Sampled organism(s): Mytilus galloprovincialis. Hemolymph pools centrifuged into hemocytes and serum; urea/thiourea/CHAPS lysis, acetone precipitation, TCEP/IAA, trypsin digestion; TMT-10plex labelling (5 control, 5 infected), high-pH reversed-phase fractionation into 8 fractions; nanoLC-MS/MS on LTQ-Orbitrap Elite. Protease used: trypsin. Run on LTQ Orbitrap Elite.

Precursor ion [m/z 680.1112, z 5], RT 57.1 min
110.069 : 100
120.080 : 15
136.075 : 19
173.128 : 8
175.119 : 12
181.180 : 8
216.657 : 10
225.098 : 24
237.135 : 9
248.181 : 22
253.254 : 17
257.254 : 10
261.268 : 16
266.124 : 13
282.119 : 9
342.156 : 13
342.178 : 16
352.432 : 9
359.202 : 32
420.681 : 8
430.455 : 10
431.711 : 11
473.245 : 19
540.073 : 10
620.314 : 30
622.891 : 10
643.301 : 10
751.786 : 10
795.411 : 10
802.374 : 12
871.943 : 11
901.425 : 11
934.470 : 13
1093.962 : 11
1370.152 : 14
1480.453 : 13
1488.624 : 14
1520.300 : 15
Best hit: [+229.1629]-HSHGFHVHQYGDTSNSC[+57.0215]DSLGSHFNPSR
Estimated confidence: toss-up, 60%
Peak labels:
175.12  y1+
359.20  y3+
473.25  y4+
620.31  y5+
901.43  y8+
795.41  b5+
342.18  y3-NH3+
225.10  int(SH)
237.14  int(HV)
266.12  int(HQ)
282.12  int(SHG)
342.16  int(HGF)
110.07  imm. H
120.08  imm. F
136.08  imm. Y